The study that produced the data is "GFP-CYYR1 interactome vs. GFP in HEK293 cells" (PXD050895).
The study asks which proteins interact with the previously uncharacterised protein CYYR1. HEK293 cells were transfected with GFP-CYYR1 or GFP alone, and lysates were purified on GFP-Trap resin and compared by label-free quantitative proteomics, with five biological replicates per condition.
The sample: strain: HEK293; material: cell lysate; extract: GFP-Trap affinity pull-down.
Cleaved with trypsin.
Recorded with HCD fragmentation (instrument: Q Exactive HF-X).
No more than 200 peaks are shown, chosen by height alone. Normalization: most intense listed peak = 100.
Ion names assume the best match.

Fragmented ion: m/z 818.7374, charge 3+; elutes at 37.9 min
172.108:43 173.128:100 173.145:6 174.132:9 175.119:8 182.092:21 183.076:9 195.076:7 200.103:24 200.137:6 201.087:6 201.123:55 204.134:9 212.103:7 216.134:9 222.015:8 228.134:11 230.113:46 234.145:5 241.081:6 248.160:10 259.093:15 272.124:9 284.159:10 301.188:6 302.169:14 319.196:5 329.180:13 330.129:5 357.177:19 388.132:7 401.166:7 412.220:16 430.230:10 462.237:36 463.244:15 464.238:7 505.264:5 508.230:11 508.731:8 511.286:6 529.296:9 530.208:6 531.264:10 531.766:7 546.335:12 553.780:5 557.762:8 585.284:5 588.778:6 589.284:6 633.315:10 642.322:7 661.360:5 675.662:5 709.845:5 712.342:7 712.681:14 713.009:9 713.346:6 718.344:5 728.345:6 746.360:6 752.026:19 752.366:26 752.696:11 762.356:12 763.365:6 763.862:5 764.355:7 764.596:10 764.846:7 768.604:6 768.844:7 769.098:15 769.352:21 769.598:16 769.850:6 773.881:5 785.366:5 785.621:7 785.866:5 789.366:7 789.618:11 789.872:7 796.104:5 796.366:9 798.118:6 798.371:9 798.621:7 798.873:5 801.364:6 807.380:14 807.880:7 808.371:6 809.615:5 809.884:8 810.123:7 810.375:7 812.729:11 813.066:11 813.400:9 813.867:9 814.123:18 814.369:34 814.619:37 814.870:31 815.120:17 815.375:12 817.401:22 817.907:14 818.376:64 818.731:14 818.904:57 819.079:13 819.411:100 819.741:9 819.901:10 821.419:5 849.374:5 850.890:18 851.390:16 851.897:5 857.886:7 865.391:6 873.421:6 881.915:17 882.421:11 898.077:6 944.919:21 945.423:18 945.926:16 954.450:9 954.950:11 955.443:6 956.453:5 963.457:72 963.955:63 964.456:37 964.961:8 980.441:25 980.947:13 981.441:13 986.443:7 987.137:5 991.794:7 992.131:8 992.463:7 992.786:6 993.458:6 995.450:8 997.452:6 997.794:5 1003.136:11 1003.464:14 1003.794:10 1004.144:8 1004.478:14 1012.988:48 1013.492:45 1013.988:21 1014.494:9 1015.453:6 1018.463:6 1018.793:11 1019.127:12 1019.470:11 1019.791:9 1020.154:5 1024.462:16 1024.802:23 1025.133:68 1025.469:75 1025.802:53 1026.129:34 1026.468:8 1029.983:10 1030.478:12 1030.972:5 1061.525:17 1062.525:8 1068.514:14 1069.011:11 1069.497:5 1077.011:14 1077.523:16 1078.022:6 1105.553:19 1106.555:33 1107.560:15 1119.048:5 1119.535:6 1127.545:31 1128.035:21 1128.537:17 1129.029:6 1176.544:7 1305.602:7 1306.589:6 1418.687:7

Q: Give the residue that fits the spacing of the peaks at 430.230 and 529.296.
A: Gap 99.066: valine (V), residue mass 99.068.

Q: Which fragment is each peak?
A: [(248.160, "y2 +TK"), (505.264, "y4 +EQ"), (633.315, "y5 +Q"), (762.356, "y6 +E"), (1061.525, "y9 +GNK"), (531.264, "y9++"), (1176.544, "y10 +D"), (588.778, "y10++"), (1305.602, "y11 +E"), (1418.687, "y12 +L"), (709.845, "y12++"), (773.881, "y13++ +K"), (881.915, "y15++ +ES"), (963.457, "y16++ +Y"), (1012.988, "y17++ +V"), (1077.011, "y18++ +Q"), (718.344, "y18+++"), (1127.545, "y19++ +T"), (752.026, "y19+++"), (201.123, "b2 +SL"), (302.169, "b3 +T"), (430.230, "b4 +Q"), (529.296, "b5 +V"), (873.421, "y7-NH3"), (954.450, "y16-H2O++"), (1068.514, "y18-NH3++"), (1119.048, "y19-NH3++"), (284.159, "b3-H2O"), (412.220, "b4-H2O"), (511.286, "b5-H2O"), (173.128, "a2"), (812.729, "precursor-H2O+++"), (818.731, "precursor+++"), (329.180, "int TQV"), (174.132, "a2 13C"), (531.766, "y9++ 13C"), (589.284, "y10++ 13C"), (752.366, "y19+++ 13C"), (752.696, "y19+++ 13C2"), (763.365, "y6 13C"), (813.066, "precursor-H2O+++ 13C"), (813.400, "precursor-H2O+++ 13C2"), (882.421, "y15++ 13C"), (954.950, "y16-H2O++ 13C"), (955.443, "y16-H2O++ 13C2"), (963.955, "y16++ 13C"), (964.456, "y16++ 13C2"), (964.961, "y16++ 13C3"), (1013.492, "y17++ 13C"), (1013.988, "y17++ 13C2"), (1014.494, "y17++ 13C3"), (1062.525, "y9 13C"), (1069.011, "y18-NH3++ 13C")]

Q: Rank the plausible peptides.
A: SLTQVYESKLEDGNKEQEQTK
Chance of being right: 99%
Probably co-isolated: AAEEEPSTSATVPMSK, 2+, precursor 817.88. Ions: y2 234.145, b3 272.124, b4 401.166, y4 462.237, b5 530.208, y11 1105.553